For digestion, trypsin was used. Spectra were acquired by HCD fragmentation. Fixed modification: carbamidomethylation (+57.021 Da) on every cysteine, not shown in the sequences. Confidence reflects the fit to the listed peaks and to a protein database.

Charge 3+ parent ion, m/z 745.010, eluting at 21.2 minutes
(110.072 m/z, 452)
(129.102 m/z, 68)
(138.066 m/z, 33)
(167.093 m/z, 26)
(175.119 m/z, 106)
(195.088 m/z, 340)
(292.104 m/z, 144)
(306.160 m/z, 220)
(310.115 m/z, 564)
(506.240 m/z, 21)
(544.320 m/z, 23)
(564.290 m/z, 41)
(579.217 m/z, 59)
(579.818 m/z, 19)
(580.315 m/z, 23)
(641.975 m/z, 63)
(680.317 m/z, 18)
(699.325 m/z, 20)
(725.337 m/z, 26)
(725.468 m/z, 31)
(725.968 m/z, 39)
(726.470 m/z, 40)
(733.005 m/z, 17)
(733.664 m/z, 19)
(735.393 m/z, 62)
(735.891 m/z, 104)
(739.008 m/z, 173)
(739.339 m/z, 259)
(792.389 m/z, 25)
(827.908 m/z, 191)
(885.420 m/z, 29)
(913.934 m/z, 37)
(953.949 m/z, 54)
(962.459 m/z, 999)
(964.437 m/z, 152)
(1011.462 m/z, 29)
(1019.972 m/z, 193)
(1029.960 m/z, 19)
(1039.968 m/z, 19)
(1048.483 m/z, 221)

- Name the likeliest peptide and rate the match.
  HGDPGDAAQQEAKHREAEMR
Confidence: very high, 99%

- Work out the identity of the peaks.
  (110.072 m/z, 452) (imm H)
(129.102 m/z, 68) (unknown)
(138.066 m/z, 33) (unknown)
(167.093 m/z, 26) (a2)
(175.119 m/z, 106) (y1)
(195.088 m/z, 340) (b2)
(292.104 m/z, 144) (b3-H2O)
(306.160 m/z, 220) (y2)
(310.115 m/z, 564) (b3)
(506.240 m/z, 21) (y4)
(544.320 m/z, 23) (unknown)
(564.290 m/z, 41) (y9++)
(579.217 m/z, 59) (b6)
(579.818 m/z, 19) (unknown)
(580.315 m/z, 23) (unknown)
(641.975 m/z, 63) (y17+++)
(680.317 m/z, 18) (y18+++)
(699.325 m/z, 20) (y19+++)
(725.337 m/z, 26) (unknown)
(725.468 m/z, 31) (unknown)
(725.968 m/z, 39) (unknown)
(726.470 m/z, 40) (unknown)
(733.005 m/z, 17) (unknown)
(733.664 m/z, 19) (unknown)
(735.393 m/z, 62) (unknown)
(735.891 m/z, 104) (unknown)
(739.008 m/z, 173) (p-H2O+++)
(739.339 m/z, 259) (p-NH3+++)
(792.389 m/z, 25) (y13++)
(827.908 m/z, 191) (y14++)
(885.420 m/z, 29) (y15++)
(913.934 m/z, 37) (y16++)
(953.949 m/z, 54) (y17-NH3++)
(962.459 m/z, 999) (y17++)
(964.437 m/z, 152) (b18++)
(1011.462 m/z, 29) (y18-NH3++)
(1019.972 m/z, 193) (y18++)
(1029.960 m/z, 19) (b19++)
(1039.968 m/z, 19) (y19-NH3++)
(1048.483 m/z, 221) (y19++)